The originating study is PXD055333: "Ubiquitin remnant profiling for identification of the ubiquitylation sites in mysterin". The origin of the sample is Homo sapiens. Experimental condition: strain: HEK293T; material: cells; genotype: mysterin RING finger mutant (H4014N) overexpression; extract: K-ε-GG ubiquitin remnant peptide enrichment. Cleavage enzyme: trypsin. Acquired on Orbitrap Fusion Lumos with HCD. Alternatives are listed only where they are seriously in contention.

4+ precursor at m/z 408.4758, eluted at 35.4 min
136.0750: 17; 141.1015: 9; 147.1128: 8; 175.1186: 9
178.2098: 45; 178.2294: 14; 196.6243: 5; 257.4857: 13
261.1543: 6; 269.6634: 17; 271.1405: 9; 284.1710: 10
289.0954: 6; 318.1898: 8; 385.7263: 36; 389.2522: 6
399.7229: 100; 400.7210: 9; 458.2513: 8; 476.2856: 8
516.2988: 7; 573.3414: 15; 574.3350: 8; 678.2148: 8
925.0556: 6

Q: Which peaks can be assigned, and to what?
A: 136.08 = Y immonium; 147.11 = y1; 261.15 = b4-NH3++; 269.66 = b4++; 318.19 = b5++; 389.25 = y2; 399.72 = b6++; 476.29 = y3; 573.34 = y4

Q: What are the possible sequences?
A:
* RRPQPYPYPSK[GG]K (confidence 95%)

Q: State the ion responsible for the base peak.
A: The ion b6++ accounts for m/z 399.7229: the first 6 residues (RRPQPY), charge 2+.